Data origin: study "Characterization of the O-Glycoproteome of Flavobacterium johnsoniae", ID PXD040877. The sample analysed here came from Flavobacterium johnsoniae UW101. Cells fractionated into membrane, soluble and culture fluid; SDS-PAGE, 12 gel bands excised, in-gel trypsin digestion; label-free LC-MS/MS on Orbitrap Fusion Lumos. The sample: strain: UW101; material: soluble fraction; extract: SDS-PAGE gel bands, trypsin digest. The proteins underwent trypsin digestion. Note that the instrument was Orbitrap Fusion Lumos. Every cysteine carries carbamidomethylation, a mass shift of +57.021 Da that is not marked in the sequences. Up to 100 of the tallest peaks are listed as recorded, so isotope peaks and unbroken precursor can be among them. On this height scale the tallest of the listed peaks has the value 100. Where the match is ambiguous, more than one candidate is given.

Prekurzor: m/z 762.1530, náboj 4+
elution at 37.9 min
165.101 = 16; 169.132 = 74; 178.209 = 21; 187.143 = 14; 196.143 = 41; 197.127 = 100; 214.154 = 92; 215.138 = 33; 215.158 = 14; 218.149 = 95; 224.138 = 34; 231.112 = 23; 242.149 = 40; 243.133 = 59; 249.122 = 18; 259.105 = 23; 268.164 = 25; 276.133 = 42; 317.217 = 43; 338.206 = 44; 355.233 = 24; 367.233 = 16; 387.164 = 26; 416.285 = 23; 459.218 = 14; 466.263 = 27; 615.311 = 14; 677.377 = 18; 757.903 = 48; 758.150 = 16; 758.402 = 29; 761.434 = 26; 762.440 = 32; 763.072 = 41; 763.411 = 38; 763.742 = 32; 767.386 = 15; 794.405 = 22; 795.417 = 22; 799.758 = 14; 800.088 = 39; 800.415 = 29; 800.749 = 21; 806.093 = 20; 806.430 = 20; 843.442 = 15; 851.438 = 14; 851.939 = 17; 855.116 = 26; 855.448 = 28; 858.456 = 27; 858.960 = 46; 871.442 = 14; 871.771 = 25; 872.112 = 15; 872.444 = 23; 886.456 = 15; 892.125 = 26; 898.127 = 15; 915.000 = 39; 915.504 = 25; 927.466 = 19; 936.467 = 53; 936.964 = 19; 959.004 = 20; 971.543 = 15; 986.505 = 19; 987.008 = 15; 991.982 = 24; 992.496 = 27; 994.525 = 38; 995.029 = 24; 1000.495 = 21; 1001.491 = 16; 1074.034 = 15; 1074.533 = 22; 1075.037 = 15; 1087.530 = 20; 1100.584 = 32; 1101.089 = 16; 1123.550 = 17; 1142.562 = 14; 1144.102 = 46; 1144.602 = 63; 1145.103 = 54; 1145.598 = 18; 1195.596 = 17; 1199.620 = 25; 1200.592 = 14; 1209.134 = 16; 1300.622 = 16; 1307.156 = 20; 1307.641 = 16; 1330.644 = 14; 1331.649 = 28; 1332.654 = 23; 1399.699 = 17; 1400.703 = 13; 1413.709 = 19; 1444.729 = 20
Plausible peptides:
  QLLEFQSGNSLIKEEVTREDIAEVVAK, 99%
Bonds covered: 12 of 26
Taxon: Flavobacterium johnsoniae
Order not fixed by the main ion series: Q1-L2, E4-Q6, G8-S10, E14-T17, R18-E23, A26-K27
Explained peaks: 214.154 a2, 215.158 a2 iso1, 218.149 y2, 224.138 b2-H2O, 242.149 b2, 317.217 y3, 338.206 b3-NH3, 355.233 b3, 416.285 y4, 466.263 b4-H2O, 757.903 precursor-NH3^4, 758.150 precursor-NH3^4 iso1, 758.402 precursor-NH3^4 iso2, 794.405 y14^2, 858.456 y15^2, 858.960 y15^2 iso1, 915.000 y16^2, 915.504 y16^2 iso1, 959.004 b17^2, 971.543 y17^2, 1100.584 y20^2, 1101.089 y20^2 iso1, 1144.102 y21^2, 1144.602 y21^2 iso1, 1145.103 y21^2 iso2, 1145.598 y21^2 iso3, 1200.592 b11-NH3, 1307.156 b23-NH3^2